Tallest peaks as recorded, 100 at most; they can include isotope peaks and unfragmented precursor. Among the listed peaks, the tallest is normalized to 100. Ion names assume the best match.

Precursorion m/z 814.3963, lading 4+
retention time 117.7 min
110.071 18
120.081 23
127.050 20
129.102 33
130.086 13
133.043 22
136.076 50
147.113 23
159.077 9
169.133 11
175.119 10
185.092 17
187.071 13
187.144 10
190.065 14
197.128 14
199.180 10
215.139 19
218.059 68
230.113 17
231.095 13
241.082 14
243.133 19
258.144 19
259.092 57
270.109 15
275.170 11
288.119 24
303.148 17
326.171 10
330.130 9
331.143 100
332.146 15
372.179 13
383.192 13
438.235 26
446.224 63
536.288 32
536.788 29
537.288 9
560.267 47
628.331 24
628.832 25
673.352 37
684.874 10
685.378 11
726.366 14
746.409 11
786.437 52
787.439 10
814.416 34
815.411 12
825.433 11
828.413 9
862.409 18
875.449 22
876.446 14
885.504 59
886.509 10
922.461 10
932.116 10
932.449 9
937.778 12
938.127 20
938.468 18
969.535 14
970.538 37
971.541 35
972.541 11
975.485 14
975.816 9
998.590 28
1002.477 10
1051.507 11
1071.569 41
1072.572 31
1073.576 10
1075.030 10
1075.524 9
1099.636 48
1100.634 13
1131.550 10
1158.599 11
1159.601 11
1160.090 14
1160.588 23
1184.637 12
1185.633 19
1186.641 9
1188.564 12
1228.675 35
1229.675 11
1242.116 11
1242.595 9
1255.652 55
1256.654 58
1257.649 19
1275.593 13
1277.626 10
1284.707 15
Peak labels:
* 147.113 = y1 +K
* 275.170 = y2 +Q
* 438.235 = y3 +Y
* 922.461 = y7
* 1051.507 = y8 +E
* 1275.593 = y10 +SH
* 1075.030 = y17(2+)
* 937.778 = y23(3+)
* 975.485 = y24(3+) +I
* 218.059 = b2 +C[Carbamidomethyl]G
* 331.143 = b3 +L
* 129.102 = y1-H2O
* 130.086 = y1-NH3
* 258.144 = y2-NH3
* 133.043 = a1
* 190.065 = a2
* 303.148 = a3
* 330.130 = internal EEA
* 372.179 = internal IEE
* 110.071 = H immonium
* 120.081 = F immonium
* 136.076 = Y immonium
* 332.146 = b3 isotope
* 975.816 = y24(3+) isotope
* 1075.524 = y17(2+) isotope
Ranked matches:
1. C[Carbamidomethyl]GLIEEAYGLDKIEFLQSHENQEIYQK (confidence 90%)
PTMs: carbamidomethylation on C1
Elemental formula: C144H220N36O48S
Calculated mass: 3253.5601 Da
Precursor mass error: -1.2 ppm
Share of listed intensity explained: 27%
Bonds covered: 10 of 26
Source protein: Importin subunit alpha-7 (Kpna6, O35345)
Position in protein: 467-493
Peptide ends: one end was not made by the enzyme

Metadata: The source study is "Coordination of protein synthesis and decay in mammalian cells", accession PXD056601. The sample analysed here came from Mus musculus. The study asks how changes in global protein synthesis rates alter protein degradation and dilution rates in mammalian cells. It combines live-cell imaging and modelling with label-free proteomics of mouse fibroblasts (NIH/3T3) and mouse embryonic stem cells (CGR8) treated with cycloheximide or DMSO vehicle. Proteolysis was carried out with trypsin. Instrument: Orbitrap Exploris 480; fragmentation: HCD.